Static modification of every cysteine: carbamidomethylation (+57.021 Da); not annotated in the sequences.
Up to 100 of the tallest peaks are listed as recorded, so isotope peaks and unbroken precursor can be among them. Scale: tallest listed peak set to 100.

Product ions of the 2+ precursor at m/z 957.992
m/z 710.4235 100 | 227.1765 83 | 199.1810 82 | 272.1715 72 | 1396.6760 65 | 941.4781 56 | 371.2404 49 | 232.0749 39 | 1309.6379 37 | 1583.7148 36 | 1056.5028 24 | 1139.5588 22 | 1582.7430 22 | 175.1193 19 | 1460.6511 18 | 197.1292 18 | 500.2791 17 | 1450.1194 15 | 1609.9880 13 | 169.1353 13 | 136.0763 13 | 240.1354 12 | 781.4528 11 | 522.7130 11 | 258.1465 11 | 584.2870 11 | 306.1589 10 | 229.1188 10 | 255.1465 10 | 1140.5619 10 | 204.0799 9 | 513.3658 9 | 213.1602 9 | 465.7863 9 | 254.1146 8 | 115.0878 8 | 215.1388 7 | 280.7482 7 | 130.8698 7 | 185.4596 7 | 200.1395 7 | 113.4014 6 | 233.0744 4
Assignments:
ion	m/z
y1	175.1193
y2	272.1715
y3	371.2404
y4	500.2791
y6	710.4235
y7	781.4528
y8	941.4781
y9	1056.5028
b2	227.1765
y2-NH3	255.1465
a2	199.1810
int. VP-CO	169.1353
int. VP	197.1292
int. CA-CO	204.0799
int. IV	213.1602
int. VE	229.1188
int. CA	232.0749
int. SGL-H2O	240.1354
int. SGL	258.1465
Top hit: LIVESGLM[Oxidation]DCAPIEVPR
Assignment confidence: secure
PTMs: oxidation on M8; Formula: C82H139N21O27S2; Share of listed intensity explained: 64%; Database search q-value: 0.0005; Observed mass: 1913.969 Da; Order taken from the database: V3-M8, P12-I13

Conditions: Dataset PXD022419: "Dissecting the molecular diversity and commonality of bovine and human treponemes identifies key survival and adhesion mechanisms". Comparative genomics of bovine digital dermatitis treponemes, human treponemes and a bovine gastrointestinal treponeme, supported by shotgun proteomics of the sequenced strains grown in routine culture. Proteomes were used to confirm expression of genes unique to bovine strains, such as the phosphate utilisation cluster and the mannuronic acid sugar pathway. Recorded for this sample: organism: Treponema sp. T19; material: cell pellet. The peptides come from proteins digested with trypsin. The instrument was Q Exactive.